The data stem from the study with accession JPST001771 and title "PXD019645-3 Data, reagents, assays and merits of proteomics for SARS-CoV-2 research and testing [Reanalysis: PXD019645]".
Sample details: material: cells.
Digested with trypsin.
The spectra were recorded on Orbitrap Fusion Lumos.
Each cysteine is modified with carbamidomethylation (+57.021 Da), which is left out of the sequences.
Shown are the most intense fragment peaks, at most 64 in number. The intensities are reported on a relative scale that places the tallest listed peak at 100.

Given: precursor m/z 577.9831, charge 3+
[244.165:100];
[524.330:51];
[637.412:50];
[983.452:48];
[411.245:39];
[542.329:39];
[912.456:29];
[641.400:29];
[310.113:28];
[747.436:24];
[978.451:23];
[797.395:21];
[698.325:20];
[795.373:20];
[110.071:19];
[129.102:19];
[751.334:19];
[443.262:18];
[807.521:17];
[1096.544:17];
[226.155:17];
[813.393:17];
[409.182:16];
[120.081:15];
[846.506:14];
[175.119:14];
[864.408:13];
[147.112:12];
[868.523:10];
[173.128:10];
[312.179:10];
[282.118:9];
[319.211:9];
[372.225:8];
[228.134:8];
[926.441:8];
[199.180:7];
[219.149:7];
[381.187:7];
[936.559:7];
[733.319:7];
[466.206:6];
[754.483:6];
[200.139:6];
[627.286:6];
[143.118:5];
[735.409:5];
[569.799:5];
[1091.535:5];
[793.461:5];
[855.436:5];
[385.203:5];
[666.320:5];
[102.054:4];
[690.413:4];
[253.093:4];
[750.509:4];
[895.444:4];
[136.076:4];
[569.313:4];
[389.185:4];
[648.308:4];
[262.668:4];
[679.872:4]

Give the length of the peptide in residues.
It has 17 residues.

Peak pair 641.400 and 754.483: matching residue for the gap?
Peak-to-peak difference 113.083; matches leucine or isoleucine (L/I), residue mass 113.084.

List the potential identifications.
#1 KEMSSSTLNLVVAGAPK - 99%

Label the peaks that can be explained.
y1 = 147.112; y2 = 244.165; y4 = 372.225; y5 = 443.262; y6 = 542.329; y7 = 641.400; y8 = 754.483; y9 = 868.523; b3 = 389.185; b7 = 751.334; b8 = 864.408; b9 = 978.451; b10 = 1091.535; y1-H2O = 129.102; y2-H2O = 226.155; b7-H2O = 733.319; internal VAG = 228.134; immonium E = 102.054